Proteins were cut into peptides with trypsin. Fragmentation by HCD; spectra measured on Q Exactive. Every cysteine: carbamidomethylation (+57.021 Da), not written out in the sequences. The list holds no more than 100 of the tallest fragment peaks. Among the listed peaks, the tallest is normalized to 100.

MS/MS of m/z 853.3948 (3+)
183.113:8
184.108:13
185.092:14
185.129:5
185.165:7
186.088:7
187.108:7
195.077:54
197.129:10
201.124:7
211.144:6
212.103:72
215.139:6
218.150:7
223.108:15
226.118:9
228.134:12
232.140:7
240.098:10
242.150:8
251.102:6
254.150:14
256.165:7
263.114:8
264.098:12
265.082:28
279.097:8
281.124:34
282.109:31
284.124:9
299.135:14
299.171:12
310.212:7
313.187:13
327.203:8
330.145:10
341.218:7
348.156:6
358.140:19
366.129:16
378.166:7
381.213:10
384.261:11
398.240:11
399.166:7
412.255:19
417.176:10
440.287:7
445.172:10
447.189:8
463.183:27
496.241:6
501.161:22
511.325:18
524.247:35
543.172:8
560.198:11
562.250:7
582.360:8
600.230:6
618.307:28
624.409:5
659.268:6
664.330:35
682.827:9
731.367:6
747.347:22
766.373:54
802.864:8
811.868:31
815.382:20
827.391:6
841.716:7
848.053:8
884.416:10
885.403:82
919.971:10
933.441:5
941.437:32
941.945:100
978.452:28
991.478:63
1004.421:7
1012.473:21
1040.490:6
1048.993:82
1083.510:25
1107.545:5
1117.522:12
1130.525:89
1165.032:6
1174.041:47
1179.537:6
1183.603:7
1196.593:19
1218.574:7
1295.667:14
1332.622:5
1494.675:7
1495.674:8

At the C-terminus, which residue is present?
R = arginine.

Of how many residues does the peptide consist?
The peptide is 21 residues long.

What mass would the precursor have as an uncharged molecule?
In daltons, 2557.163, from (m/z − 1.00728) × 3.

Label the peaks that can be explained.
- 524.247: y4
- 766.373: y6
- 978.452: y8
- 618.307: y10++
- 682.827: y11++
- 747.347: y12++
- 811.868: y13++
- 885.403: y14++
- 941.945: y15++
- 991.478: y16++
- 1048.993: y17++
- 1130.525: y18++
- 1174.041: y19++
- 815.382: y20+++
- 212.103: b2
- 299.135: b3
- 1117.522: y9-NH3
- 1218.574: y10-NH3
- 802.864: y13-H2O++
- 1165.032: y19-H2O++
- 195.077: b2-NH3
- 281.124: b3-H2O
- 282.109: b3-NH3
- 445.172: b4-NH3
- 560.198: b5-NH3
- 659.268: b6-NH3
- 184.108: a2
- 185.092: internal-PS
- 223.108: internal-SY-CO
- 251.102: internal-SY
- 279.097: internal-YD
- 330.145: internal-PSY-H2O
- 348.156: internal-PSY
- 366.129: internal-SYD
- 378.166: internal-YDV
- 463.183: internal-PSYD
- 562.250: internal-PSYDV

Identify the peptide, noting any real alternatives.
{"NPSYDVLFEEETRPDLEGYER": 0.99}
Likely co-fragmented peptide: AAIGVVLAAGGYPADYAK, 2+, precursor 853.96. Ions: y2 218.150, b3 256.165, b4 313.187, y3 381.213, b5 412.255, y4 496.241, b6 511.325, b7 624.409, y6 664.330, y7 827.391, y8 884.416, y9 941.437, y10 1012.473, y11 1083.510, y12 1196.593, y13 1295.667